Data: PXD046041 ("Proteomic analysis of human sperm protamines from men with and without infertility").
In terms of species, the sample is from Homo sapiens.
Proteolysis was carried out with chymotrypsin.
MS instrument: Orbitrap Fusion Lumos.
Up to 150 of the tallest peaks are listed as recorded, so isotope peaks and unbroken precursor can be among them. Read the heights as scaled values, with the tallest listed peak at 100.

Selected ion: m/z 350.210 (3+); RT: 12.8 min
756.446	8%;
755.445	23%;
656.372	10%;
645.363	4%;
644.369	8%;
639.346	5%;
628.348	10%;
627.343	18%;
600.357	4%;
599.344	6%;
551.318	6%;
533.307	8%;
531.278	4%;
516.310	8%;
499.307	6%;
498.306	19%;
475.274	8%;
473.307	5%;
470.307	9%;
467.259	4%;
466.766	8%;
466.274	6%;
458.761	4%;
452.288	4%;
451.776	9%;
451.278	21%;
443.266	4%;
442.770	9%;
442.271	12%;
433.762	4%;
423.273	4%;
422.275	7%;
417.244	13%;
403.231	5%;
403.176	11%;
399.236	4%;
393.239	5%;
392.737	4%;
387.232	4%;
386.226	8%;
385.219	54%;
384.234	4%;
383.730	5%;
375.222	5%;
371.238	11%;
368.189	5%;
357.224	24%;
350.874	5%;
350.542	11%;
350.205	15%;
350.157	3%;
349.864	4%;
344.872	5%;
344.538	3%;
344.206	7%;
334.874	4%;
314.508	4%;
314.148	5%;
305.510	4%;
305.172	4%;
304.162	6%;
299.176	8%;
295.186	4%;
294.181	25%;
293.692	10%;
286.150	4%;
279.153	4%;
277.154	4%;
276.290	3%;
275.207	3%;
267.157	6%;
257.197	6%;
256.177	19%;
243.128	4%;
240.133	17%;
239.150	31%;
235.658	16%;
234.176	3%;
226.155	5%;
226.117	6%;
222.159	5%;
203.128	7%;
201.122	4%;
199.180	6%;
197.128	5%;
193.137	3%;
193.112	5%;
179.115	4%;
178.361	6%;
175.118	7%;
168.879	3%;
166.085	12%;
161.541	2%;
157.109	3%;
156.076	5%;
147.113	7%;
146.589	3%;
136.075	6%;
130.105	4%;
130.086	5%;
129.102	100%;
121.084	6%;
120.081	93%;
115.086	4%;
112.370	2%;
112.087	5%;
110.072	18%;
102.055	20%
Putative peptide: VRELEKKF (0.99)
Mods: none; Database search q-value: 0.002; Organism: Homo sapiens; Measured neutral mass: 1047.608 Da
Assignments: [(166.085, "y1"), (294.181, "y2"), (422.275, "y3"), (551.318, "y4"), (475.274, "y7++"), (256.177, "b2"), (385.219, "b3"), (193.112, "b3++"), (498.306, "b4"), (627.343, "b5"), (755.445, "b6"), (442.271, "b7++"), (277.154, "y2-NH3"), (203.128, "y3-NH3++"), (533.307, "y4-H2O"), (267.157, "y4-H2O++"), (466.274, "y7-H2O++"), (466.766, "y7-NH3++"), (239.150, "b2-NH3"), (120.081, "b2-NH3++"), (368.189, "b3-NH3"), (305.172, "b5-H2O++"), (433.762, "b7-NH3++"), (357.224, "a3"), (470.307, "a4"), (344.206, "prec-H2O+++"), (257.197, "int. KK"), (286.150, "int. RE"), (399.236, "int. REL"), (102.055, "E immonium"), (112.087, "R-NH3 immonium"), (295.186, "y2 M+1"), (344.538, "prec-H2O+++ M+1"), (386.226, "b3 M+1"), (387.232, "b3 M+2"), (442.770, "b7++ M+1"), (499.307, "b4 M+1"), (628.348, "b5 M+1"), (756.446, "b6 M+1")]